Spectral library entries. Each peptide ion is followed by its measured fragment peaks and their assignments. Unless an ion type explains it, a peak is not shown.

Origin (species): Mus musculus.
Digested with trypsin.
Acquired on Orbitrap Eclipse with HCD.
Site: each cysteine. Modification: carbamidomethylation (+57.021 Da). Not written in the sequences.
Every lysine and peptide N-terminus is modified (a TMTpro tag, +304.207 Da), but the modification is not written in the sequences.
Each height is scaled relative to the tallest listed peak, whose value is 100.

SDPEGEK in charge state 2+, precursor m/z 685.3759
305.214 <44> (tag ion)
364.251 <8> (a1)
392.246 <25> (b1)
451.320 <43> (y1)
489.262 <7> (b2-H2O)
507.273 <100> (b2)
580.360 <7> (y2)
637.384 <28> (y3)
733.367 <10> (b4)
790.385 <7> (b5)
863.478 <66> (y5)
891.436 <7> (a6)
919.432 <5> (b6)
Probability: 90%

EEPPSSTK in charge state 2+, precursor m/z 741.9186
157.097 <6> (int PS-CO)
185.092 <9> (int PS)
195.113 <4> (int PP)
282.145 <7> (int PPS)
305.214 <44> (tag ion)
406.262 <22> (a1)
434.256 <92> (b1)
451.319 <72> (y1)
535.304 <42> (a2)
552.367 <20> (y2)
563.299 <76> (b2)
639.400 <23> (y3)
660.352 <22> (b3)
726.431 <19> (y4)
823.483 <45> (y5)
920.535 <100> (y6)
Probability: 99%